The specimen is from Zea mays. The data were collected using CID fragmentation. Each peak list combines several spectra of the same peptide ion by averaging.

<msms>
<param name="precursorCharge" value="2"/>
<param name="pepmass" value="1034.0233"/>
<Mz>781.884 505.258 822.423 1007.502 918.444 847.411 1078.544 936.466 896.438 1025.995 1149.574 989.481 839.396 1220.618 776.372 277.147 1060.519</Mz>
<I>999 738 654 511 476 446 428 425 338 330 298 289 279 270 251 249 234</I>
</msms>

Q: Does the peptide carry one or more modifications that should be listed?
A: Negative.

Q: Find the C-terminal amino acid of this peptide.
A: Lysine [K].

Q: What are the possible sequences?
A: YLLDPSSAAAAANPSQYLSK - very strong, 99%

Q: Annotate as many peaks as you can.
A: 277.147 int. YL; 505.258 b4+; 776.372 b7+; 781.884 y16++; 822.423 y7+; 839.396 y17++; 847.411 b8+; 918.444 b9+; 936.466 y8+; 989.481 b10+; 1007.502 y9+; 1060.519 b11+; 1078.544 y10+; 1149.574 y11+; 1220.618 y12+

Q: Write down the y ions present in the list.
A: y7, y8, y9, y10, y11, y12, y16 and y17.

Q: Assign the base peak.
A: What appears at m/z 781.884 is y16++, namely the last 16 residues (PSSAAAAANPSQYLSK), charge 2+.

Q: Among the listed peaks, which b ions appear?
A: b4, b7, b8, b9, b10 and b11.

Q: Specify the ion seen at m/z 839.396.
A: That's y17++ at m/z 839.396, in other words the last 17 residues (DPSSAAAAANPSQYLSK), charge 2+.